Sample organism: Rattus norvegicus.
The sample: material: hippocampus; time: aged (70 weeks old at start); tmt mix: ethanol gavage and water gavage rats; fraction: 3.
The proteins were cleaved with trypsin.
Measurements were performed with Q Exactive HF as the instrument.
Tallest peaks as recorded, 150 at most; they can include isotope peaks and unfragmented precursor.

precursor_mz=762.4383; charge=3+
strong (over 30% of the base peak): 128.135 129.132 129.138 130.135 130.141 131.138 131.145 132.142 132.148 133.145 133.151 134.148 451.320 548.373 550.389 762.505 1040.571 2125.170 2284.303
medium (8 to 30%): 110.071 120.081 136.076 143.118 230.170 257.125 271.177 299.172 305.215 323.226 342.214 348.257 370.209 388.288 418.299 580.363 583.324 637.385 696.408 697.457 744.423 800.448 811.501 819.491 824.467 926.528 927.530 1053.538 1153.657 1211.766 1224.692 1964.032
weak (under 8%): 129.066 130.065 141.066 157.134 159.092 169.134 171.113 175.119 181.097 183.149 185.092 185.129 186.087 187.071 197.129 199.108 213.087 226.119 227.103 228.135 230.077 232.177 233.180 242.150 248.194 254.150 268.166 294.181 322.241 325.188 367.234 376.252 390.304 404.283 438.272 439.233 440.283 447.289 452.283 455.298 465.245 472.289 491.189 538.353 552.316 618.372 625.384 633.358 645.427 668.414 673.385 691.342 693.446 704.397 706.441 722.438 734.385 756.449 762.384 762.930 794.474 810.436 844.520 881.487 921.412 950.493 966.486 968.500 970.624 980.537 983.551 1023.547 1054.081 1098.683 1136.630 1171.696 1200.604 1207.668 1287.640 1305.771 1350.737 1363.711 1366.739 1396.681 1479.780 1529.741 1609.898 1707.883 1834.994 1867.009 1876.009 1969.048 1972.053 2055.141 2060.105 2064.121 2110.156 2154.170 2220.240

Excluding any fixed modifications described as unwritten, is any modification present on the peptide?
Yes, specifically a TMTpro tag on the N-terminus and a TMTpro tag on K14.

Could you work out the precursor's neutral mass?
Evaluating 3 × (m/z − 1.00728) gives 2284.293 Da.

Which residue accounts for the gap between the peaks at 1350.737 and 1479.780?
A gap of 129.043 fits glutamate (E), residue mass 129.043.

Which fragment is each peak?
y1 = 451.320; y2 = 580.363; y3 = 693.446; y8 = 1305.771; y11++ = 824.467; b1 = 418.299; b6 = 980.537; b7 = 1136.630; b9 = 1350.737; b10 = 1479.780; b13 = 1834.994; a1 = 390.304; imm. Y = 136.076; cleaved tag = 305.215; reporter ion = 128.135; reporter ion = 129.132; reporter ion = 129.138; reporter ion = 130.135; reporter ion = 130.141; reporter ion = 131.138; reporter ion = 131.145; reporter ion = 132.142; reporter ion = 132.148; reporter ion = 133.145; reporter ion = 133.151; reporter ion = 134.148

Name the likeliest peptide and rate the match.
[TMTpro]-IGYLNDRVDELLEK[TMTpro] (almost certain, 99%)

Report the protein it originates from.
5'-nucleotidase (Nt5c3a, A6K120), residues 292 to 305.